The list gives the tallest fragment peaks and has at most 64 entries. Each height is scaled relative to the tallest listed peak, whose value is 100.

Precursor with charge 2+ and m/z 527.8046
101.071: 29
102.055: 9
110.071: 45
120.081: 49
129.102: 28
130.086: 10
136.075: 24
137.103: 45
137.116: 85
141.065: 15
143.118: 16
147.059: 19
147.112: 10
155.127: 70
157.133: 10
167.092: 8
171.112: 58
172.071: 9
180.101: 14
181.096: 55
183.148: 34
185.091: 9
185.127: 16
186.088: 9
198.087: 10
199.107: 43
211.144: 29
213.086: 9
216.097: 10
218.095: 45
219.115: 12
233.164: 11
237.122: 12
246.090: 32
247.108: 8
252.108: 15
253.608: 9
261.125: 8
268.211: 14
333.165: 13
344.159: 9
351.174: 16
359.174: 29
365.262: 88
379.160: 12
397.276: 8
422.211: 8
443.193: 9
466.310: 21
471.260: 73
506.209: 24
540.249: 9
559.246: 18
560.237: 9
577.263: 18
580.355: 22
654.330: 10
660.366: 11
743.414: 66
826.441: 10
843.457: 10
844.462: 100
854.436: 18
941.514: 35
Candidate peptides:
1. IPTYNTPLK[Label:13C(6)15N(2)] (confidence 0.99)
Formula: C43[13C]6H79N9[15N]2O14
Theoretical neutral mass: 1053.5950 Da
Error: -0.3 ppm
What each peak is: imm Y = 136.075, y1-H2O = 137.116, y1 = 155.127, a2 = 183.148, b2 = 211.144, y2 = 268.211, y3 = 365.262, TYN internal = 379.160, y4 = 466.310, y8^2 = 471.260, PTYNT internal = 577.263, y5 = 580.355, y6 = 743.414, y7 = 844.462, y8 = 941.514

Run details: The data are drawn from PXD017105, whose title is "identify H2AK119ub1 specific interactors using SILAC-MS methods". Source organism: Homo sapiens. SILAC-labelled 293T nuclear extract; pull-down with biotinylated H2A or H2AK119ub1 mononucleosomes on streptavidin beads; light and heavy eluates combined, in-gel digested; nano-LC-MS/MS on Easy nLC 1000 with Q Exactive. Recorded for this sample: strain: HEK293T; material: nuclear extract pull-down; extract: mononucleosome pull-down, in-gel digest; bait: H2AK119ub1 mononucleosome and unmodified H2A mononucleosome mixed. The peptides come from proteins digested with trypsin. Precursors were fragmented using HCD; instrument: Q Exactive.